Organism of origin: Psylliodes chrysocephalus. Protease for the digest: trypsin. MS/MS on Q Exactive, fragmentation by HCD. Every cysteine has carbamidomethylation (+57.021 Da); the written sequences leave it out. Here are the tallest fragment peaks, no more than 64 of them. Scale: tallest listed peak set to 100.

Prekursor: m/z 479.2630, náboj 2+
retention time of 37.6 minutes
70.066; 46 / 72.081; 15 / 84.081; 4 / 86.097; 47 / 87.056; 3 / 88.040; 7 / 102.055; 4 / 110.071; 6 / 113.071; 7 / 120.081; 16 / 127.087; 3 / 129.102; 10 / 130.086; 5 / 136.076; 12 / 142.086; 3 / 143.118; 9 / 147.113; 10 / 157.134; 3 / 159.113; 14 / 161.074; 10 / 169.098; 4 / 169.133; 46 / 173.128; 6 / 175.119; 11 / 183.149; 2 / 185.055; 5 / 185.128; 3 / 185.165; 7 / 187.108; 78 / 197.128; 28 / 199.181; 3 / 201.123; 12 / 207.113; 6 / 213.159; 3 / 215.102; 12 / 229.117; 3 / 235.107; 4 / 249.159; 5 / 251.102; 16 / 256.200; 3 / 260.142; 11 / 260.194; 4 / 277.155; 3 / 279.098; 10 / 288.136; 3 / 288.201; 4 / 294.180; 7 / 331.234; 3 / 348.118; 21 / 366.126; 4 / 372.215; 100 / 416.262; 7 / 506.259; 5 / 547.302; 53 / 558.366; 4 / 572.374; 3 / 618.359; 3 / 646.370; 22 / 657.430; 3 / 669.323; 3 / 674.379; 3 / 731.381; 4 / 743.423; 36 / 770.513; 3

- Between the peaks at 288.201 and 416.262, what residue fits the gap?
  Difference 128.061, in line with glutamine (Q) (residue mass 128.059).

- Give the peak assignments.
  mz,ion
372.215,y6++
187.108,a2
547.302,y4
86.097,immonium L/I
70.066,immonium P
169.133,int(VP-CO)
743.423,y6
197.128,int(VP)
646.370,y5
72.081,immonium V
215.102,b2
175.119,y1
416.262,y3
88.040,a1
288.201,y2

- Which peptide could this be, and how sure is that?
  1) DVPVMQIR (99%)

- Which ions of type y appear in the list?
  y1, y2, y3, y4, y5 and y6.